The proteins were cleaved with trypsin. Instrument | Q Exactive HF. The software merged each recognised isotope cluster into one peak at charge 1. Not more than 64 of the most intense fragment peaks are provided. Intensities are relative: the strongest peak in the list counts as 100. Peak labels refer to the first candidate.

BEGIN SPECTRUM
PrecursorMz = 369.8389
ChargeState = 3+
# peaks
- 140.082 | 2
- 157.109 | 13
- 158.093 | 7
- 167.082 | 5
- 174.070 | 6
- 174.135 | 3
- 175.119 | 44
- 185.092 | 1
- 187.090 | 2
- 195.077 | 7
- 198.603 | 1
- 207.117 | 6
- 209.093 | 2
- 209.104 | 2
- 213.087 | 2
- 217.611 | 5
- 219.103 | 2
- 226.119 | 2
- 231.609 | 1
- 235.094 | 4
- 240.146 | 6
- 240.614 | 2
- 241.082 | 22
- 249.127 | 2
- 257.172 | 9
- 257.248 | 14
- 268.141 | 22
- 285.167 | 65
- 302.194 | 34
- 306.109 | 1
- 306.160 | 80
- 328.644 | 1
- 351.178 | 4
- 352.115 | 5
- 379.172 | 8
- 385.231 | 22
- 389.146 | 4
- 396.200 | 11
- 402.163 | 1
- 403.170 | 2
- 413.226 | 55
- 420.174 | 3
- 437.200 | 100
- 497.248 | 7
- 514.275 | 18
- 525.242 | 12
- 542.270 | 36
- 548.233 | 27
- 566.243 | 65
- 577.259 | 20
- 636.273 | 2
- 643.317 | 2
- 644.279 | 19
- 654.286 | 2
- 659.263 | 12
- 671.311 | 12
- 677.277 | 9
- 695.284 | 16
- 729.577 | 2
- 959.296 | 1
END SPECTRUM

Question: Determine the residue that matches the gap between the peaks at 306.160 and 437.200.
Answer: The residue mass of methionine (M) is 131.040, which matches the gap of 131.040.

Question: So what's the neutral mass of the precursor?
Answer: Multiplying (m/z − 1.00728) by 3 gives a neutral mass of 1106.495 Da.

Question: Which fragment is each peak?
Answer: 175.119 = y1+ +R, 306.160 = y2+ +M, 437.200 = y3+ +M, 219.103 = y3++, 566.243 = y4+ +E, 695.284 = y5+ +E, 285.167 = b2+ +RQ, 413.226 = b3+ +Q, 207.117 = b3++, 542.270 = b4+ +E, 671.311 = b5+ +E, 157.109 = y1-H2O+, 158.093 = y1-NH3+, 420.174 = y3-NH3+, 548.233 = y4-H2O+, 677.277 = y5-H2O+, 403.170 = y6-H2O++, 268.141 = b2-NH3+, 396.200 = b3-NH3+, 198.603 = b3-NH3++, 525.242 = b4-NH3+, 654.286 = b5-NH3+, 257.172 = a2+, 385.231 = a3+, 514.275 = a4+, 643.317 = a5+

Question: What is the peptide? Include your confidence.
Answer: RQQEEMMR
Match confidence: near certain, 99%

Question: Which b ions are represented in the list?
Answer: b2, b3, b4 and b5.

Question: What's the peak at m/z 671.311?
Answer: Ion: b5+. m/z: 671.311. Corresponds to the first 5 residues (RQQEE), charge 1+.

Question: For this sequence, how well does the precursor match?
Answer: -1.1 ppm, based on a calculated m/z of 369.8393.

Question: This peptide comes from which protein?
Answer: Non-POU domain-containing octamer-binding protein (Nono, Q99K48), residues 359 to 366.